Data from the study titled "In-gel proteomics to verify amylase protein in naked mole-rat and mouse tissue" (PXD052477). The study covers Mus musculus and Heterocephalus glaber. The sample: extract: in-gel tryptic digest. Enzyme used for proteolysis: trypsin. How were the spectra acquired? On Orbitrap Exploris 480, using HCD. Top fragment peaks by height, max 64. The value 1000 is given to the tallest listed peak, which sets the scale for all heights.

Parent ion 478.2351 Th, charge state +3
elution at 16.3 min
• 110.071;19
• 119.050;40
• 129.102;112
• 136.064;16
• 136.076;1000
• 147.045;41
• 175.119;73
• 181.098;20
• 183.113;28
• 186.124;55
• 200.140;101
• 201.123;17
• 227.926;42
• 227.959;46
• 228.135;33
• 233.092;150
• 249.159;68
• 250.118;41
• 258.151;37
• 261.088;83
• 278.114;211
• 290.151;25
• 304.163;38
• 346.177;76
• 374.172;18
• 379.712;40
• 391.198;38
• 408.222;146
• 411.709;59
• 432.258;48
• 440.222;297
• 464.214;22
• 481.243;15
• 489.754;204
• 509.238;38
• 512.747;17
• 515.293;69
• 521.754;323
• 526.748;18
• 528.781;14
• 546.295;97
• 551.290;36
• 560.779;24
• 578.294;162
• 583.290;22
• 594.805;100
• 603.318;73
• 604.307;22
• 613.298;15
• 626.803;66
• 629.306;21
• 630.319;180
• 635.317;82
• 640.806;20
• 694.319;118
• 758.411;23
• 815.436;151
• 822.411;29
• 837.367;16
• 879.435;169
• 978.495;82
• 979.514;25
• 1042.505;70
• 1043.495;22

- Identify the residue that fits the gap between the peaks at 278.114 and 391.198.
  The interval measures 113.084 and matches leucine or isoleucine (L/I), residue mass 113.084.

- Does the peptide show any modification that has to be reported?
  Reportable modification: yes; oxidation on M8.

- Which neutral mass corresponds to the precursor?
  It comes to 1431.683 Da, via (m/z − 1.00728) × 3.

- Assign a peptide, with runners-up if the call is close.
  YNLYGKDM(ox)KER
Probability correct: 99%

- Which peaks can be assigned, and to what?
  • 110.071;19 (?)
• 119.050;40 (?)
• 129.102;112 (?)
• 136.064;16 (?)
• 136.076;1000 (immonium Y)
• 147.045;41 (?)
• 175.119;73 (y1)
• 181.098;20 (?)
• 183.113;28 (?)
• 186.124;55 (int(GK))
• 200.140;101 (int(NL-CO))
• 201.123;17 (?)
• 227.926;42 (?)
• 227.959;46 (?)
• 228.135;33 (int(NL))
• 233.092;150 (?)
• 249.159;68 (?)
• 250.118;41 (a2)
• 258.151;37 (y4-CH4SO^2+)
• 261.088;83 (b2-NH3)
• 278.114;211 (b2)
• 290.151;25 (y4^2+)
• 304.163;38 (y2)
• 346.177;76 (?)
• 374.172;18 (b3-NH3)
• 379.712;40 (y6-CH4SO^2+)
• 391.198;38 (b3)
• 408.222;146 (y7-CH4SO^2+)
• 411.709;59 (y6^2+)
• 432.258;48 (y3)
• 440.222;297 (y7^2+)
• 464.214;22 (int(YGKD))
• 481.243;15 (?)
• 489.754;204 (y8-CH4SO^2+)
• 509.238;38 (?)
• 512.747;17 (y8-H2O^2+)
• 515.293;69 (y4-CH4SO)
• 521.754;323 (y8^2+)
• 526.748;18 (?)
• 528.781;14 (?)
• 546.295;97 (y9-CH4SO^2+)
• 551.290;36 (?)
• 560.779;24 (?)
• 578.294;162 (y9^2+)
• 583.290;22 (?)
• 594.805;100 (?)
• 603.318;73 (y10-CH4SO^2+)
• 604.307;22 (?)
• 613.298;15 (?)
• 626.803;66 (y10-NH3^2+)
• 629.306;21 (?)
• 630.319;180 (y5-CH4SO)
• 635.317;82 (y10^2+)
• 640.806;20 (?)
• 694.319;118 (y5)
• 758.411;23 (y6-CH4SO)
• 815.436;151 (y7-CH4SO)
• 822.411;29 (y6)
• 837.367;16 (b7-NH3)
• 879.435;169 (y7)
• 978.495;82 (y8-CH4SO)
• 979.514;25 (?)
• 1042.505;70 (y8)
• 1043.495;22 (?)

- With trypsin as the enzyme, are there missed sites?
  Missed cleavages: 2; C-terminal to K6 and K9.

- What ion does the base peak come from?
  m/z 136.076: immonium Y, the immonium ion of tyrosine.

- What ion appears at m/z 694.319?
  Peak at m/z 694.319, assigned y5: the last 5 residues (DMKER), charge 1+.

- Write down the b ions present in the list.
  b2 and b3.